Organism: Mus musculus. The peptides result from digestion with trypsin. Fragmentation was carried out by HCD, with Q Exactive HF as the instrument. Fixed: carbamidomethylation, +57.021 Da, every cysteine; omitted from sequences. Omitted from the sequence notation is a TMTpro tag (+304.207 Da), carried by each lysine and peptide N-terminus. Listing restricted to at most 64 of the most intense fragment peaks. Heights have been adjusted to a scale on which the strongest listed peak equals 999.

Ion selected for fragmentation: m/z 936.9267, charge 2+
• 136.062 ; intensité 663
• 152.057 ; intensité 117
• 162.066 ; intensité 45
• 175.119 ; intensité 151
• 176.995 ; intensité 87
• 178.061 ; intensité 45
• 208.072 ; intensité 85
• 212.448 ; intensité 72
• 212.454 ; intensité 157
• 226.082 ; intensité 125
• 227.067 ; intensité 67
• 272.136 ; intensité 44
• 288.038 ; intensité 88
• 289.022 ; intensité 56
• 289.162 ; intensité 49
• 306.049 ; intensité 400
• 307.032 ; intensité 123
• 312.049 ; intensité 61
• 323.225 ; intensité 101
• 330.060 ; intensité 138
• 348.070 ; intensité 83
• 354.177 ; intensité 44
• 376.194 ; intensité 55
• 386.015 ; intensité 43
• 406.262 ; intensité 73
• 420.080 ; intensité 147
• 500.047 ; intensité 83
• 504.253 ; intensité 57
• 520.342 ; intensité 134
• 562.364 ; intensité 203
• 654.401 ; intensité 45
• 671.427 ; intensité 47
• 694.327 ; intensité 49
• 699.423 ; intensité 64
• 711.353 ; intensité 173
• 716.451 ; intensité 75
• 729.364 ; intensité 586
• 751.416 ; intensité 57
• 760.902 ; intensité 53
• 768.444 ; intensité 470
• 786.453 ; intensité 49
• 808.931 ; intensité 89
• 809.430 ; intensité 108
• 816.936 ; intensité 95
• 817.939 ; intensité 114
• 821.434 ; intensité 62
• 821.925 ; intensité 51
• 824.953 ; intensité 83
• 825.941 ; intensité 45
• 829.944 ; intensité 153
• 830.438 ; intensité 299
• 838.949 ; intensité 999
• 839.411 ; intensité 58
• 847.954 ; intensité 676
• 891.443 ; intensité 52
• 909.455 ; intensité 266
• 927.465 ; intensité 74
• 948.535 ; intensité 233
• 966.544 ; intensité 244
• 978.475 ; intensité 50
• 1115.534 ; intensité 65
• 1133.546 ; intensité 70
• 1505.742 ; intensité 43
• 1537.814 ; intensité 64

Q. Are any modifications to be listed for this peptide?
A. Yes, list phosphorylation on S4 and phosphorylation on T6.

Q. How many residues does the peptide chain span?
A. Residue count: 12.

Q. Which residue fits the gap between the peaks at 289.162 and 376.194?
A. The gap comes to 87.032. The residue that fits is serine (S), residue mass 87.032.

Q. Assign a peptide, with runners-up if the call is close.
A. TRHS(ph)PT(ph)PQQSNR 99%

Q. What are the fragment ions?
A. 175.119 [y1+], 272.136 [y2-NH3+], 289.162 [y2+], 354.177 [PQQ internal], 376.194 [y3+], 406.262 [b1+], 504.253 [y4+], 562.364 [b2+], 671.427 [a3+], 699.423 [b3+], 711.353 [y6-H2O+], 729.364 [y6+], 768.444 [b4-H3PO4+], 909.455 [y8-H3PO4+]

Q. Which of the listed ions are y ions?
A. y1, y2, y3, y4 and y6.

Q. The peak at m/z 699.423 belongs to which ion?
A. At m/z 699.423: b3+, corresponding to the first 3 residues (TRH), charge 1+.

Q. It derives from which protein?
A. Serine/arginine repetitive matrix protein 1 (Srrm1, Q52KI8), residues 409 to 420.